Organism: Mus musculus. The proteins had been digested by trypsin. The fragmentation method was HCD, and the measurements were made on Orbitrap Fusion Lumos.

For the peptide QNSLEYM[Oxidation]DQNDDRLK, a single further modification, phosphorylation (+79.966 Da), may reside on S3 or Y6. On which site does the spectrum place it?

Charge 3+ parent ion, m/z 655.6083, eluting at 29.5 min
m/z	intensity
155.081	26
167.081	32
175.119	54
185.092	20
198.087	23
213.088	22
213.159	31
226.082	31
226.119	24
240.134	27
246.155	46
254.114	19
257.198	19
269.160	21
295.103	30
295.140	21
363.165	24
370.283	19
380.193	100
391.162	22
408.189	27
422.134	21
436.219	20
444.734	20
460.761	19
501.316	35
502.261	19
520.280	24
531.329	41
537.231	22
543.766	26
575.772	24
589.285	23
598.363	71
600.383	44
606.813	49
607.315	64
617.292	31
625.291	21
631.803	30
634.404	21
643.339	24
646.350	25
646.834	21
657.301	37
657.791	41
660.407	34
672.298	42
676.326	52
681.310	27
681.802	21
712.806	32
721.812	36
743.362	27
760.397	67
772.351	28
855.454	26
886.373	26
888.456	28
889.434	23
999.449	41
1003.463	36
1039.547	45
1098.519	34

Ion evidence (y10(2+) at 657.301 and y11(2+) at 721.812) fits S3, not Y6. site: S3 | peptide: QNS[Phospho]LEYM[Oxidation]DQNDDRLK.

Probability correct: 98%
Peaks accounted for:
* 226.082 = b2-NH3
* 436.219 = y7-NH3(2+)
* 444.734 = y7(2+)
* 531.329 = y4
* 543.766 = y9-CH4SO(2+)
* 575.772 = y9(2+)
* 646.350 = y5
* 657.301 = y10(2+)
* 712.806 = y11-H2O(2+)
* 721.812 = y11(2+)
* 743.362 = y6-NH3
* 760.397 = y6
* 888.456 = y7
* 1003.463 = y8